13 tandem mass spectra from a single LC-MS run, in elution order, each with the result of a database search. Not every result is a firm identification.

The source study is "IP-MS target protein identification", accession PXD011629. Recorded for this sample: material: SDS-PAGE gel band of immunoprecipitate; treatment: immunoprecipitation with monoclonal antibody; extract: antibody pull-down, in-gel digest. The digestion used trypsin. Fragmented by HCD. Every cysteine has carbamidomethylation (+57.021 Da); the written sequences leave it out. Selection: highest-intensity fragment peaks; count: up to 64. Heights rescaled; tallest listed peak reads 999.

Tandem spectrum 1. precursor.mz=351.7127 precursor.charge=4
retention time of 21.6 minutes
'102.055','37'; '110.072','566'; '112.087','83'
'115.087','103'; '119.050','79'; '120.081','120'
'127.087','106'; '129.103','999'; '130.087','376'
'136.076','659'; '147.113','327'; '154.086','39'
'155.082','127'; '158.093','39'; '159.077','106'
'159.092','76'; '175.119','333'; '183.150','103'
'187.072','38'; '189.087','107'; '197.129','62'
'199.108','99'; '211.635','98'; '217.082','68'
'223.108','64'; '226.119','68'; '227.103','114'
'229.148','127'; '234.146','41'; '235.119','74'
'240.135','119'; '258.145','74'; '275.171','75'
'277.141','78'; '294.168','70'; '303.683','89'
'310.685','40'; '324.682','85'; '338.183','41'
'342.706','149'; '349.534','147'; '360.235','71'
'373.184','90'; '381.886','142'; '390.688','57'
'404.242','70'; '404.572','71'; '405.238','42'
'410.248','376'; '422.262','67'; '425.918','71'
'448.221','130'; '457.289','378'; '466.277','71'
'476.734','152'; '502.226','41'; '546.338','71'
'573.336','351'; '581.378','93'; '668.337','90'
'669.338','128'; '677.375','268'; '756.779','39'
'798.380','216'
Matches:
* HRKPELERPIK selected as M+1 [0.98]
Calculated mass: 1401.8205 Da
Backbone bonds with an ion: 6 of 10
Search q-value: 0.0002
Taxon: Homo sapiens
Labelled peaks: 147.113 = y1+ +K | 294.168 = b2+ +HR | 422.262 = b3+ +K | 211.635 = b3++ | 324.682 = b5++ +PE | 349.534 = b8+++ +LER | 381.886 = b9+++ +P | 129.103 = y1-H2O+ | 130.087 = y1-NH3+ | 546.338 = y9-H2O++ | 277.141 = b2-NH3+ | 405.238 = b3-NH3+ | 102.055 = immonium E | 110.072 = immonium H | 112.087 = immonium R-NH3

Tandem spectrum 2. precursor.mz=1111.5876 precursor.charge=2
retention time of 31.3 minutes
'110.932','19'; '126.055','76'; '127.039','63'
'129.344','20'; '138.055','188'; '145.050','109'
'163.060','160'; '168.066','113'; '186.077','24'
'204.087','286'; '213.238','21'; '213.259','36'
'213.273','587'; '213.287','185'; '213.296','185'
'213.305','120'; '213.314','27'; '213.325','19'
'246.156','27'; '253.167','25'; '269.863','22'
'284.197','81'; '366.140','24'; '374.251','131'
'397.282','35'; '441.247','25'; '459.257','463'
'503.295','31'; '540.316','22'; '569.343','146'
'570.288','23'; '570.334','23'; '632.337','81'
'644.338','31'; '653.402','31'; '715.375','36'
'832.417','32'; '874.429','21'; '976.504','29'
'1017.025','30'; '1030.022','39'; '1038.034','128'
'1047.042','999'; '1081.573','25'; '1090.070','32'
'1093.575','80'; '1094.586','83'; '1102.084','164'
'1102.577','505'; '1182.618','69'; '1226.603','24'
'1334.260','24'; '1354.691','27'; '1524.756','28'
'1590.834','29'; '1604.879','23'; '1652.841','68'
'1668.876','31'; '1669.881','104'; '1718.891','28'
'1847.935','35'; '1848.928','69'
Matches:
* LRGIEQAVQSHAVAEEEARK selected as M+1 [0.99]
Calculated mass: 2220.1611 Da
Backbone bonds with an ion: 11 of 19
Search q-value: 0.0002
Taxon: Homo sapiens
Labelled peaks: 374.251 = y3+ +ARK | 503.295 = y4+ +E | 632.337 = y5+ +E | 832.417 = y7+ +AE | 570.288 = y10++ +HAV | 1226.603 = y11+ +S | 1354.691 = y12+ +Q | 1524.756 = y14+ +AV | 1652.841 = y15+ +Q | 976.504 = y18++ +GIE | 569.343 = b5+ | 1718.891 = b16+ | 1847.935 = b17+ +E | 1038.034 = b19++ +AR | 253.167 = b2-NH3+ | 1102.084 = precursor-H2O++ | 1102.577 = precursor-NH3++ | 1848.928 = b17+ isotope

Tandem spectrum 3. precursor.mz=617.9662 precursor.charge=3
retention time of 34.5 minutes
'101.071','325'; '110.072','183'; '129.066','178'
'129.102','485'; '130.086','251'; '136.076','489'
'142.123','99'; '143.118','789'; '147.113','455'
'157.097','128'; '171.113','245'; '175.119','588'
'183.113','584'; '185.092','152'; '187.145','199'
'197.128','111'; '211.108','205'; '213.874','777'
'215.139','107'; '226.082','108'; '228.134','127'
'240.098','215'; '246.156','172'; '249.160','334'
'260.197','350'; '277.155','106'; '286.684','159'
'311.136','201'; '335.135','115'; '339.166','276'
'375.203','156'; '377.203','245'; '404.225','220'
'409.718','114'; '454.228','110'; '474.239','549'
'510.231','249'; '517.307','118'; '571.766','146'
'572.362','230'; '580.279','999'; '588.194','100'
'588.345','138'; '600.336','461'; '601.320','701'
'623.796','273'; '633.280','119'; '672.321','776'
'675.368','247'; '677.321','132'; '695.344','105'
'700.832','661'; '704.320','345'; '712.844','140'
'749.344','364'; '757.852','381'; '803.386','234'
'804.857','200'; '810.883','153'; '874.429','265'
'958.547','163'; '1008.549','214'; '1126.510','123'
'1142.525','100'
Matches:
* GIEQAVQS(fo)HAVAEEEAR [0.85]
* anything else [0.15]
Calculated mass: 1850.8759 Da
Backbone bonds with an ion: 11 of 16
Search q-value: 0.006
Taxon: Homo sapiens
Labelled peaks: 175.119 = y1+ +R | 246.156 = y2+ +A | 375.203 = y3+ +E | 633.280 = y5+ +EE | 704.320 = y6+ +A | 803.386 = y7+ +V | 874.429 = y8+ +A | 1126.510 = y10+ +S(fo)H | 677.321 = y12++ +VQ | 712.844 = y13++ +A | 171.113 = b2+ +GI | 143.118 = a2+ | 101.071 = immonium Q | 110.072 = immonium H

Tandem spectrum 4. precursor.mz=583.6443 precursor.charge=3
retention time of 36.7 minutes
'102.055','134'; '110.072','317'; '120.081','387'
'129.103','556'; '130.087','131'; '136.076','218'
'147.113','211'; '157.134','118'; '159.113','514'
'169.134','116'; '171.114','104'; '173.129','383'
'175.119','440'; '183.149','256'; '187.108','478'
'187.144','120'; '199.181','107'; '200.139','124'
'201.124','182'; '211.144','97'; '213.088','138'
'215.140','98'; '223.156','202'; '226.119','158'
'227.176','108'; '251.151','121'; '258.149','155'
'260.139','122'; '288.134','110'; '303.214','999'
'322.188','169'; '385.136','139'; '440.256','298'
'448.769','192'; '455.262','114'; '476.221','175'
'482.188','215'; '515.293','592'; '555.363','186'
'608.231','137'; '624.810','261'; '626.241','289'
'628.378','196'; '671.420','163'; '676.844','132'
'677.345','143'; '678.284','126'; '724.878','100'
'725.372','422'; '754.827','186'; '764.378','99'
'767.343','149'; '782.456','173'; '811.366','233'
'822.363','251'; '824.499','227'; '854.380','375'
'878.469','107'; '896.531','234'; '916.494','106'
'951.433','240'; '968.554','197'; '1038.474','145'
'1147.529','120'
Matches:
* SVLPPDGN(deam)GSPVLPDKR [0.90]
Calculated mass: 1747.9105 Da
Backbone bonds with an ion: 9 of 16
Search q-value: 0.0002
Taxon: Homo sapiens
Labelled peaks: 175.119 = y1+ +R | 303.214 = y2+ +K | 515.293 = y4+ +PD | 258.149 = y4++ | 628.378 = y5+ +L | 824.499 = y7+ +PV | 968.554 = y9+ +GS | 676.844 = y13++ | 725.372 = y14++ +P | 187.108 = b2+ +SV | 159.113 = a2+ | 385.136 = int PDGN(deam) | 482.188 = int PPDGN(deam) | 677.345 = y13++ isotope

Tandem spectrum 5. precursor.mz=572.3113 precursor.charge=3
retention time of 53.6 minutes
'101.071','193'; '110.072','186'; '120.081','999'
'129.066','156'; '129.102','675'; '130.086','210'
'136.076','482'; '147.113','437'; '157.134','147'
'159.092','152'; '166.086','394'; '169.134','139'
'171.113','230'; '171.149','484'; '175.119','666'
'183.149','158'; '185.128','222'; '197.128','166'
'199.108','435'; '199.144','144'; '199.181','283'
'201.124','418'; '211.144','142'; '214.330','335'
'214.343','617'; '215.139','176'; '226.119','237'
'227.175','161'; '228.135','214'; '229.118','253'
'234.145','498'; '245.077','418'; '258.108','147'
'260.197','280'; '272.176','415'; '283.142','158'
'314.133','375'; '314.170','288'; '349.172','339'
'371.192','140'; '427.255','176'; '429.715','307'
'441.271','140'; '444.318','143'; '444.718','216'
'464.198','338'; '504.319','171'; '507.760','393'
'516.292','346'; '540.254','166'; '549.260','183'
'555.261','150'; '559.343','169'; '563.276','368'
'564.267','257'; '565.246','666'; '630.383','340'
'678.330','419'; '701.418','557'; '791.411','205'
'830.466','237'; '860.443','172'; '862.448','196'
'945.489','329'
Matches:
* VVDLLNQAALITN(deam)DSK [0.99]
Calculated mass: 1713.9149 Da
Backbone bonds with an ion: 11 of 15
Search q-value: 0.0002
Taxon: Homo sapiens
Labelled peaks: 147.113 = y1+ +K | 234.145 = y2+ +S | 349.172 = y3+ +D | 464.198 = y4+ +N(deam) | 565.246 = y5+ +T | 678.330 = y6+ +I | 791.411 = y7+ +L | 862.448 = y8+ +A | 199.144 = b2+ +VV | 314.170 = b3+ +D | 427.255 = b4+ +L | 129.102 = y1-H2O+ | 130.086 = y1-NH3+ | 166.086 = y3-H2O++ | 171.149 = a2+ | 441.271 = int VDLL | 101.071 = immonium Q

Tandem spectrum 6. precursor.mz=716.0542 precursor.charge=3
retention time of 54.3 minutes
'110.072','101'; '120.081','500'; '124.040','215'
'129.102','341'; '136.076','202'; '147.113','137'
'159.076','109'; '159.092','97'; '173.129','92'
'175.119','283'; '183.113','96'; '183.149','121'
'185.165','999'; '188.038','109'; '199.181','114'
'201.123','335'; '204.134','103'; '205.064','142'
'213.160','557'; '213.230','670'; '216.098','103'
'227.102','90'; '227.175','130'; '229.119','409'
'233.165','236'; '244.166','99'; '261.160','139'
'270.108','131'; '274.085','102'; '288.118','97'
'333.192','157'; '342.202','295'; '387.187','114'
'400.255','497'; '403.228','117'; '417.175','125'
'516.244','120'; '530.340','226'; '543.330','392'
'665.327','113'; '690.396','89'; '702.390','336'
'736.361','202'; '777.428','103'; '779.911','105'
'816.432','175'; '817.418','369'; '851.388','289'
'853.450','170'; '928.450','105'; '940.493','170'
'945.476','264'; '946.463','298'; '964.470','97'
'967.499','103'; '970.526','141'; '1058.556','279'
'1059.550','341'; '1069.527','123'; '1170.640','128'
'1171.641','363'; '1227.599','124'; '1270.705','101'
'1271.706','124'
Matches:
* IVEVFGTEVLLEN(deam)GDINRK [0.35]
* anything else [0.65]
Labelled peaks: 147.113 = y1+ +K | 530.340 = y4+ +INR | 702.390 = y6+ +GD | 817.418 = y7+ +N(deam) | 946.463 = y8+ +E | 1059.550 = y9+ +L | 1271.706 = y11+ +VL | 779.911 = y14++ +GTE | 853.450 = y15++ +F | 967.499 = y17++ +EV | 213.160 = b2+ +IV | 342.202 = b3+ +E | 129.102 = y1-H2O+ | 928.450 = y8-H2O+ | 185.165 = a2+ | 270.108 = int GTE-H2O | 288.118 = int GTE | 387.187 = int GTEV | 120.081 = immonium F

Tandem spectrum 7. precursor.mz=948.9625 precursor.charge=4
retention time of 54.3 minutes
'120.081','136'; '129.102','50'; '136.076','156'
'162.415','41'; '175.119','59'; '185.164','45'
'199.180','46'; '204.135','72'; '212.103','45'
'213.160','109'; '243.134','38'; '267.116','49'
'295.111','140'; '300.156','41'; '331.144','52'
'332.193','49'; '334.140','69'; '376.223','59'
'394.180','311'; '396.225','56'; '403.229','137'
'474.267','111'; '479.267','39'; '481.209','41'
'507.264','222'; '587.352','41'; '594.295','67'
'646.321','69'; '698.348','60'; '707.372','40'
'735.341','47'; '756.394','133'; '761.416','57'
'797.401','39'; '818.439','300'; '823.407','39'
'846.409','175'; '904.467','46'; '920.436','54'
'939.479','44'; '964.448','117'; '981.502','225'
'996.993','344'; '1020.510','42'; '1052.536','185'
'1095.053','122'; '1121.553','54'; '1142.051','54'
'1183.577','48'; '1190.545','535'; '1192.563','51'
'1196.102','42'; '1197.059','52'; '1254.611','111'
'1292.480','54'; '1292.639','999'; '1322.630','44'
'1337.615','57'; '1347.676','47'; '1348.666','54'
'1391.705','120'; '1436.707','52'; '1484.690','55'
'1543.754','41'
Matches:
* APGGLSYPAASPTPHAAFLADPVSNM(ox)AMAYGSSLAAQGK selected as M+2 [0.85]
* anything else [0.15]
Calculated mass: 3789.8131 Da
Backbone bonds with an ion: 16 of 38
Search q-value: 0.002
Taxon: Homo sapiens
Labelled peaks: 204.135 = y2+ +GK | 332.193 = y3+ +Q | 403.229 = y4+ +A | 474.267 = y5+ +A | 587.352 = y6+ +L | 761.416 = y8+ +SS | 818.439 = y9+ +G | 981.502 = y10+ +Y | 1052.536 = y11+ +A | 1183.577 = y12+ +M | 1254.611 = y13+ +A | 396.225 = b5+ | 646.321 = b7+ +SY | 939.479 = b20++ | 996.993 = b21++ +D | 1095.053 = b23++ +PV | 129.102 = y1-H2O+ | 212.103 = int PGG | 300.156 = int LAD | 120.081 = immonium F | 136.076 = immonium Y

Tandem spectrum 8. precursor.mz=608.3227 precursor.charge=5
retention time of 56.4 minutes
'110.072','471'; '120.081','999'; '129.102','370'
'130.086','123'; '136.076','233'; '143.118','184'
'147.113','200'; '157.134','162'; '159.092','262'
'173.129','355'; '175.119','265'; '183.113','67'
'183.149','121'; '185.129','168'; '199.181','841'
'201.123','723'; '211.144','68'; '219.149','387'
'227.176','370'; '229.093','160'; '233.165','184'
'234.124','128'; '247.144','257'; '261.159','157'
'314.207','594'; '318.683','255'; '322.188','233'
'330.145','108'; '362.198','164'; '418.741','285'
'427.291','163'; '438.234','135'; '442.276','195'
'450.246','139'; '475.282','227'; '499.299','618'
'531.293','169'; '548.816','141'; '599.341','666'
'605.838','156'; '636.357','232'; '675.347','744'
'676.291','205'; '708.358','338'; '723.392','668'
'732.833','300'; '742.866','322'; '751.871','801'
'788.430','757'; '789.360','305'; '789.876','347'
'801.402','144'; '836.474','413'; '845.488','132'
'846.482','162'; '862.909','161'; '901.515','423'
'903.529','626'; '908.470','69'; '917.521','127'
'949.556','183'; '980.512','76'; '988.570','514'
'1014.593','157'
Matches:
* LAHQSWALLHEESPLNNFLLSHGPGIR selected as M+1 [0.98]
Calculated mass: 3035.5730 Da
Backbone bonds with an ion: 14 of 26
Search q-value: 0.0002
Taxon: Homo sapiens
Labelled peaks: 175.119 = y1+ +R | 442.276 = y4+ +PGI | 499.299 = y5+ +G | 636.357 = y6+ +H | 318.683 = y6++ | 723.392 = y7+ +S | 362.198 = y7++ | 836.474 = y8+ +L | 418.741 = y8++ | 949.556 = y9+ +L | 475.282 = y9++ | 548.816 = y10++ +F | 605.838 = y11++ +N | 185.129 = b2+ +LA | 322.188 = b3+ +H | 450.246 = b4+ +Q | 708.358 = b12++ | 751.871 = b13++ +S | 742.866 = b13-H2O++ | 157.134 = a2+ | 314.207 = int LLS | 110.072 = immonium H | 120.081 = immonium F | 159.092 = immonium W

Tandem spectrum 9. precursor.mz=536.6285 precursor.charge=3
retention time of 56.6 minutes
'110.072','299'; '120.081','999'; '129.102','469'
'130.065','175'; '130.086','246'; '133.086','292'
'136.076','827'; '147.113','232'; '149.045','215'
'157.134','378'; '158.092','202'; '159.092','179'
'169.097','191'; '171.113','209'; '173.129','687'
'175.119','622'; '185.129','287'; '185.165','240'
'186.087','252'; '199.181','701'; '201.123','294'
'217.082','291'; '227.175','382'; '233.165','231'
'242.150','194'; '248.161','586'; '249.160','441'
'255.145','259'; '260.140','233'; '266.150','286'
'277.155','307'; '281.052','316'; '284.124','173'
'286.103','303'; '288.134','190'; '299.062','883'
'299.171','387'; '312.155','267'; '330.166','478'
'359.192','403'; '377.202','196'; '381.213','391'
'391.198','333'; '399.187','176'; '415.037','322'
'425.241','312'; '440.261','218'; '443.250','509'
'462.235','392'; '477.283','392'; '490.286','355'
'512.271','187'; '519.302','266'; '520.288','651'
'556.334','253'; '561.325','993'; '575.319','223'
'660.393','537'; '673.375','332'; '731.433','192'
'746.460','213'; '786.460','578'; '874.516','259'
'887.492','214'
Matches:
* YLNALVDSAVALETK selected as M+1 [0.99]
Calculated mass: 1605.8614 Da
Backbone bonds with an ion: 11 of 14
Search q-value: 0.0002
Taxon: Homo sapiens
Labelled peaks: 147.113 = y1+ +K | 248.161 = y2+ +T | 377.202 = y3+ +E | 490.286 = y4+ +L | 561.325 = y5+ +A | 660.393 = y6+ +V | 731.433 = y7+ +A | 277.155 = b2+ +YL | 391.198 = b3+ +N | 462.235 = b4+ +A | 575.319 = b5+ +L | 129.102 = y1-H2O+ | 130.086 = y1-NH3+ | 359.192 = y3-H2O+ | 249.160 = a2+ | 242.150 = int AVA | 299.171 = int LNA | 136.076 = immonium Y

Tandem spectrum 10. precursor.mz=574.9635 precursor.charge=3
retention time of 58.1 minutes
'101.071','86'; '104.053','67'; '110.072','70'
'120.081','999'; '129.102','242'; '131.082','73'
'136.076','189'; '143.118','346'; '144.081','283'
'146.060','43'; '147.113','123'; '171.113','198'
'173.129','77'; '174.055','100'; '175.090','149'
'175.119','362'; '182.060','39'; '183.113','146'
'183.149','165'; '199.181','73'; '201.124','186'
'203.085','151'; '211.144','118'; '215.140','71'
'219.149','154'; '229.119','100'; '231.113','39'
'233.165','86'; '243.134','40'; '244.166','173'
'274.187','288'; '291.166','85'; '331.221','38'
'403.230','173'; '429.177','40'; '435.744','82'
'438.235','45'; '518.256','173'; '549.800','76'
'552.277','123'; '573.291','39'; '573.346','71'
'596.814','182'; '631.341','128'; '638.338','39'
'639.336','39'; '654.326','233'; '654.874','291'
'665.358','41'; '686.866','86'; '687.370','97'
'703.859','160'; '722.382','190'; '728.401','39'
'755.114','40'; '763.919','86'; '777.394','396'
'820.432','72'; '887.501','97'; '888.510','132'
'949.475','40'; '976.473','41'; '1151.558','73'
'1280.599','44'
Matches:
* MAFPLLDM(ox)VDLERR selected as M+1 [0.70]
* anything else [0.30]
Labelled peaks: 175.119 = y1+ +R | 331.221 = y2+ +R | 573.346 = y4+ +LE | 638.338 = y10++ | 686.866 = y11++ +P | 203.085 = b2+ +MA | 175.090 = a2+ | 104.053 = immonium M | 120.081 = immonium F | 687.370 = y11++ isotope

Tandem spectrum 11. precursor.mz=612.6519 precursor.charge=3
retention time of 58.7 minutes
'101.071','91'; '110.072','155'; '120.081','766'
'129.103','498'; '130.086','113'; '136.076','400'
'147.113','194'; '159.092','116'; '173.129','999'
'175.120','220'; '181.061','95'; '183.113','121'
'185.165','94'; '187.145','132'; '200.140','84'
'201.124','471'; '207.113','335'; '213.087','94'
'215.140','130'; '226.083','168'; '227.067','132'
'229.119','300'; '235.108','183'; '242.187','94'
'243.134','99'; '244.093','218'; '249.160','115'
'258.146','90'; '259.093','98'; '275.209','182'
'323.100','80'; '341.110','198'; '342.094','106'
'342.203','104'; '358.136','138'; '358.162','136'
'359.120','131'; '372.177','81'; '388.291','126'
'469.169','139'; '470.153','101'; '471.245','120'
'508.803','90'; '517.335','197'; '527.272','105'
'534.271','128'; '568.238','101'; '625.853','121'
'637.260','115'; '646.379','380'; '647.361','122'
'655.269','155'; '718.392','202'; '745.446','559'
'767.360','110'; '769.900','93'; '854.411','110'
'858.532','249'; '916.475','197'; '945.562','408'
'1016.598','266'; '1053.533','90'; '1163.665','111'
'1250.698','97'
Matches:
* QN(deam)DQVSFASLVEELKK [0.95]
* Q(deam)NDQVSFASLVEELKK [0.05]
The site of the modification is ambiguous.
Calculated mass: 1834.9313 Da
Backbone bonds with an ion: 13 of 15
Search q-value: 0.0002
Taxon: Homo sapiens
Labelled peaks for the first candidate: 147.113 = y1+ +K | 275.209 = y2+ +K | 388.291 = y3+ +L | 517.335 = y4+ +E | 646.379 = y5+ +E | 745.446 = y6+ +V | 858.532 = y7+ +L | 945.562 = y8+ +S | 1016.598 = y9+ +A | 508.803 = y9++ | 1163.665 = y10+ +F | 1250.698 = y11+ +S | 625.853 = y11++ | 244.093 = b2+ +QN(deam) | 359.120 = b3+ +D | 129.103 = y1-H2O+ | 130.086 = y1-NH3+ | 226.083 = b2-H2O+ | 227.067 = b2-NH3+ | 341.110 = b3-H2O+ | 342.094 = b3-NH3+ | 469.169 = b4-H2O+ | 470.153 = b4-NH3+ | 568.238 = b5-H2O+ | 655.269 = b6-H2O+ | 101.071 = a1+ | 173.129 = int SL-CO | 183.113 = int SL-H2O | 201.124 = int SL | 207.113 = int SF-CO | 215.140 = int EL-CO | 229.119 = int VE | 235.108 = int SF | 242.187 = int LK | 243.134 = int EL | 259.093 = int EE | 342.203 = int LVE | 358.162 = int VEE | 372.177 = int EEL | 471.245 = int LVEE | 120.081 = immonium F

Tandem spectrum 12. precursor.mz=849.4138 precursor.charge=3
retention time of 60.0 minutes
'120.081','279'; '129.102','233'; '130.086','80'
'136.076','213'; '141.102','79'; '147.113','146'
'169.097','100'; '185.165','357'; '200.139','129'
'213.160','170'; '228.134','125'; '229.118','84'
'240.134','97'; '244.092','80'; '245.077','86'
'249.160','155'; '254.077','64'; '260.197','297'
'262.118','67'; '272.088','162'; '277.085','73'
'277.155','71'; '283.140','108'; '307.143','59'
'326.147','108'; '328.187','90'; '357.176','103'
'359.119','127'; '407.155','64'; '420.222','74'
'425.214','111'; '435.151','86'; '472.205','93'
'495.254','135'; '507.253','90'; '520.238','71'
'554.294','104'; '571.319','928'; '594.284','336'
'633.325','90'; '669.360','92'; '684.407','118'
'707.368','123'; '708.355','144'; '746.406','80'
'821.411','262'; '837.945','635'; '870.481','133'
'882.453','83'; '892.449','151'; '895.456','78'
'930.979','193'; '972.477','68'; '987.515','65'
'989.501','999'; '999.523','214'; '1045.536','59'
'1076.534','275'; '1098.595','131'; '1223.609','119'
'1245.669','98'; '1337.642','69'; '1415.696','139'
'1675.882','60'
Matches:
* YLQDLLM(ox)ESVNFSPANLSSTGSR selected as M+1 [0.99]
Calculated mass: 2544.2166 Da
Backbone bonds with an ion: 14 of 22
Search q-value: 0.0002
Taxon: Homo sapiens
Labelled peaks: 420.222 = y4+ | 507.253 = y5+ +S | 594.284 = y6+ +S | 707.368 = y7+ +L | 821.411 = y8+ +N | 892.449 = y9+ +A | 989.501 = y10+ +P | 495.254 = y10++ | 1076.534 = y11+ +S | 1223.609 = y12+ +F | 1337.642 = y13+ +N | 277.155 = b2+ +YL | 520.238 = b4+ +QD | 633.325 = b5+ +L | 746.406 = b6+ +L | 972.477 = y10-NH3+ | 249.160 = a2+ | 283.140 = int PAN | 357.176 = int LQD | 120.081 = immonium F | 136.076 = immonium Y

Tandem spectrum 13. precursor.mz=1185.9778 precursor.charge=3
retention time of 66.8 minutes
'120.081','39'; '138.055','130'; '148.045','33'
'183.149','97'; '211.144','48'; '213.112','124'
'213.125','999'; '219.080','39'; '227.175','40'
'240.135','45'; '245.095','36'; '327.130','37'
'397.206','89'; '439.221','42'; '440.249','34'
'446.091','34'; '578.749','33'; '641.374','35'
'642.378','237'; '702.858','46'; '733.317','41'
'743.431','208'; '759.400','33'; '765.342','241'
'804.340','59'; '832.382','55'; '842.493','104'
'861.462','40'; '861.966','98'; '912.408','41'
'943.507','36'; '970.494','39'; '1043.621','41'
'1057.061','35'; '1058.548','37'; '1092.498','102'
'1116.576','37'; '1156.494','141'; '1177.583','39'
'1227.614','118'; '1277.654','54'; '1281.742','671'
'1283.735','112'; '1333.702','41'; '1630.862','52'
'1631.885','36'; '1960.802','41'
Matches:
* LLLADEN(deam)GHVGGLNLLAAGAM(ox)AGVPAASLVTPADVIK [0.75]
* anything else [0.25]
Labelled peaks: 642.378 = y6+ | 743.431 = y7+ +T | 842.493 = y8+ +V | 1281.742 = y13+ | 641.374 = y13++ | 227.175 = b2+ +LL | 1177.583 = b12+ | 702.858 = b14++ +LN | 759.400 = b15++ +L | 1630.862 = b16+ +L | 240.135 = int PAA | 440.249 = int PAASL